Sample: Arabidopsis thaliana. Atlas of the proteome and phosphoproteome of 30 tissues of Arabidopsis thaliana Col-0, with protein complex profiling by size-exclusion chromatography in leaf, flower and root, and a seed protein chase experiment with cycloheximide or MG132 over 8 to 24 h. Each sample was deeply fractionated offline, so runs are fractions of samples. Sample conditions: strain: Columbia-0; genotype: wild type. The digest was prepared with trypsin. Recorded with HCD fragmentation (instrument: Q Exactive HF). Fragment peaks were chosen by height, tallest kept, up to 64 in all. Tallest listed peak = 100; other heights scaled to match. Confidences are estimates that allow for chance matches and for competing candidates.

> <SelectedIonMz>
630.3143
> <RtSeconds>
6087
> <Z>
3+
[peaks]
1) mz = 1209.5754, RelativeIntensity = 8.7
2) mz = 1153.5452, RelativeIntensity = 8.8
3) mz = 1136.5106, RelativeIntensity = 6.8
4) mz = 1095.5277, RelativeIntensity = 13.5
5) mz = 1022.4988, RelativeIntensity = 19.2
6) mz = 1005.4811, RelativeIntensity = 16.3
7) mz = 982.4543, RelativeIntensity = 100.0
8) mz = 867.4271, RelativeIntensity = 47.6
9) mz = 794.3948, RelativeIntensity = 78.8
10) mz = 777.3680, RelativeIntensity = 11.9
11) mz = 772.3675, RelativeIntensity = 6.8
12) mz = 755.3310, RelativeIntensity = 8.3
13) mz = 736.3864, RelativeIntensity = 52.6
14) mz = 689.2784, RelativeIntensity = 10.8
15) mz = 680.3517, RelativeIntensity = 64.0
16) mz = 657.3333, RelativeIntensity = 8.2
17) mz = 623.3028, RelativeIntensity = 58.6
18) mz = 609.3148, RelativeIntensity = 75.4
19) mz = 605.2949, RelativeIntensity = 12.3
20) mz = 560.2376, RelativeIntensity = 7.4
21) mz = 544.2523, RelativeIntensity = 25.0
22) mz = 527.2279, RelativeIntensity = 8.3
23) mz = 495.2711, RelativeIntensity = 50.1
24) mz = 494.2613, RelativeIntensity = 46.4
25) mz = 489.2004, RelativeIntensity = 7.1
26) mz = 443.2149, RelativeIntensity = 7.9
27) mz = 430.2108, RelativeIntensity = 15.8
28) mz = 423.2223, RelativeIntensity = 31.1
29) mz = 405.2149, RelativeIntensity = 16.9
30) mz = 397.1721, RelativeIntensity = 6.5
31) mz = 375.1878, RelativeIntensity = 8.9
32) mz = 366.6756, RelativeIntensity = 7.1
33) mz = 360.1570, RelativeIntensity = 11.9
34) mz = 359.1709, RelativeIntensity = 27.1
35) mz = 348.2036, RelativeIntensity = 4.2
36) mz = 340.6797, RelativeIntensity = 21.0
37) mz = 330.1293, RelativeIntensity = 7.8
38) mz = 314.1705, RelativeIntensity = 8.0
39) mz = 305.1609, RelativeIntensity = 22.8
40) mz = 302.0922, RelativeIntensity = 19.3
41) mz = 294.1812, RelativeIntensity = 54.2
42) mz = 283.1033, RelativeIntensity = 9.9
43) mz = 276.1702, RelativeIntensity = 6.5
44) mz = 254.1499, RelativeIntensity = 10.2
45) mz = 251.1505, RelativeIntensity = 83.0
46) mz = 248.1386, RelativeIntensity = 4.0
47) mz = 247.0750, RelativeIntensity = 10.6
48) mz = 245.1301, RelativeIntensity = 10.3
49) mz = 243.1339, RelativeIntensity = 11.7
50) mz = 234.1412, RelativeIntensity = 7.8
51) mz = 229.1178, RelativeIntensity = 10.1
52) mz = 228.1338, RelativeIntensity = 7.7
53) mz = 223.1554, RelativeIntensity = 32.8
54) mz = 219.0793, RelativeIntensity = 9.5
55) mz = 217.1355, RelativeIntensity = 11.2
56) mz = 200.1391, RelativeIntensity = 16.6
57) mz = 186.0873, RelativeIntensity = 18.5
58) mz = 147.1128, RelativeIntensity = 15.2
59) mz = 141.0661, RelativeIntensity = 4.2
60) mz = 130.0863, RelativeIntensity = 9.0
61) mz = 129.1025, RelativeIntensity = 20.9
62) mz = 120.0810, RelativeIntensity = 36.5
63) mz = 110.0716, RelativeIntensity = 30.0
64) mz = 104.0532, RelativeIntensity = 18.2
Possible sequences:
#1 HLPFNANIDMLEAEFK - confident, 99%
Cleavages seen: 14 of 15
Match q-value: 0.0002
Precursor neutral mass: 1887.921 Da
Order not shown by the fragments: H1-L2
Fragment assignments:
147.1128: y1 +K
294.1812: y2 +F
423.2223: y3 +E
494.2613: y4 +A
623.3028: y5 +E
736.3864: y6 +L
867.4271: y7 +M
982.4543: y8 +D
1209.5754: y10 +NI
605.2949: y10²⁺
251.1505: b2 +HL
348.2036: b3 +P
495.2711: b4 +F
248.1386: b4²⁺
609.3148: b5 +N
305.1609: b5²⁺
680.3517: b6 +A
340.6797: b6²⁺
794.3948: b7 +N
1022.4988: b9 +ID
1153.5452: b10 +M
129.1025: y1-H2O
130.0863: y1-NH3
276.1702: y2-H2O
405.2149: y3-H2O
777.3680: b7-NH3
1005.4811: b9-NH3
1136.5106: b10-NH3
223.1554: a2
186.0873: internal NA
200.1391: internal NI-CO
217.1355: internal PF-CO
219.0793: internal DM-CO
228.1338: internal NI
229.1178: internal ID
243.1339: internal LE
245.1301: internal PF
247.0750: internal DM
314.1705: internal LEA
330.1293: internal EAE
359.1709: internal PFN
360.1570: internal IDM
430.2108: internal PFNA
443.2149: internal LEAE
489.2004: internal DMLE
544.2523: internal PFNAN
657.3333: internal PFNANI
104.0532: immonium M
110.0716: immonium H
120.0810: immonium F